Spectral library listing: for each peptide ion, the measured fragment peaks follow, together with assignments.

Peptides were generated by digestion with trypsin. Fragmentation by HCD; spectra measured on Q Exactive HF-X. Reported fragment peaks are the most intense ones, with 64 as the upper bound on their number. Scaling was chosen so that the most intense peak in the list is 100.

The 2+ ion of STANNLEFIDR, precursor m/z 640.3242
101.073[13] | 110.073[7]
116.072[24] | 120.082[24] imm F
129.104[17] | 136.077[16]
143.083[23] | 143.120[14]
147.114[9] | 158.094[7] y1-NH3
161.094[33] a2 | 171.079[55] b2-H2O
173.095[8] internal TA | 173.130[12]
175.121[56] y1 | 185.167[18]
186.090[17] internal AN | 189.089[40] b2
199.183[20] | 200.141[12] internal NL-CO
201.126[13] | 213.162[10]
227.178[9] | 228.137[6] internal NL
229.097[9] internal NN | 242.117[41] b3-H2O
249.163[6] | 272.178[8]
274.190[7] | 277.159[6]
290.150[28] y2 | 300.134[9] internal ANN
300.930[6] | 403.235[23] y3
454.157[9] | 471.187[16] b5-NH3
488.214[7] b5 | 539.256[7]
550.306[70] y4 | 584.282[8]
622.333[9] | 623.306[8]
638.336[11] | 661.339[16] y5-H2O
679.350[100] y5 | 689.328[7]
690.352[6] | 764.335[6]
765.339[10] | 766.339[11]
770.357[6] | 792.435[55] y6
865.403[9] | 888.442[7]
889.446[14] y7-NH3 | 906.478[45] y7
908.444[15] | 1003.501[12] y8-NH3
1020.524[47] y8 | 1055.508[21]
1065.531[9] | 1066.531[14]
1074.540[12] y9-NH3 | 1091.564[45] y9
Estimated confidence: 99%

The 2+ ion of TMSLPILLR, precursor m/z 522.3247
101.073[5] | 104.054[3] imm M
113.073[2] | 120.083[2]
129.104[1] | 136.077[2]
147.115[1] | 155.120[2]
157.099[69] | 173.131[4] internal SL-CO
175.121[8] y1 | 183.152[2] internal LP-CO
185.094[2] | 199.183[1] internal IL-CO
200.203[1] | 201.126[2] internal SL
205.103[71] a2 | 207.099[2]
211.147[3] internal LP | 219.083[2] internal MS
227.179[1] internal IL | 233.098[34] b2
256.168[2] | 288.207[3] y2
292.136[1] a3 | 300.936[3]
302.121[31] b3-H2O | 304.118[1]
306.220[12] y5++ | 314.158[2]
320.131[21] b3 | 324.232[3] internal LPI
362.760[1] y6++ | 384.267[2] y3-NH3
387.211[6] | 401.291[4] y3
405.219[2] | 414.277[2]
415.207[5] b4-H2O | 437.319[1] internal LPIL
504.296[1] | 514.378[3] y4
594.405[4] y5-NH3 | 611.431[100] y5
674.429[1] | 675.437[2]
724.517[11] y6 | 788.520[1]
793.535[2] y7-H2O | 811.550[97] y7
942.589[2] y8
Estimated confidence: 99%

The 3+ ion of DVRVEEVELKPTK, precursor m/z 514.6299
102.057[36] imm E | 120.082[14]
129.104[95] y1-H2O | 130.052[14]
130.088[30] y1-NH3 | 143.120[8]
145.099[10] | 147.115[52] y1
173.094[15] | 187.110[34] a2
197.131[15] | 199.183[32]
201.126[14] internal VE-CO | 215.106[8] b2
225.199[8] | 227.178[10]
229.121[9] internal VE | 245.080[8]
248.164[8] y2 | 258.147[9]
275.175[12] | 283.180[25]
284.162[21] | 293.704[12] y5++
294.184[33] | 302.138[15]
327.207[15] y3-H2O | 345.218[72] y3
349.220[14] y6-H2O++ | 368.086[8]
371.203[7] | 407.761[14] y7++
470.279[10] b4 | 473.314[20] y4
476.287[23] y12+++ | 491.771[17]
497.130[34] | 498.125[13]
505.266[9] | 508.627[9] parent-H2O+++
508.960[11] parent-H2O+++ 13C | 509.276[8]
517.302[8] | 586.401[31] y5
599.323[32] b5 | 609.310[7]
613.340[11] | 646.348[11]
659.834[14] | 697.435[13] y6-H2O
700.369[11] a6 | 715.445[38] y6
716.458[11] | 717.385[41]
728.366[100] b6 | 733.372[33]
734.375[52] | 803.435[9]
827.435[31] b7 | 881.441[7]
918.464[26] | 956.481[24] b8
1017.529[9] | 1069.563[11] b9
Estimated confidence: 99%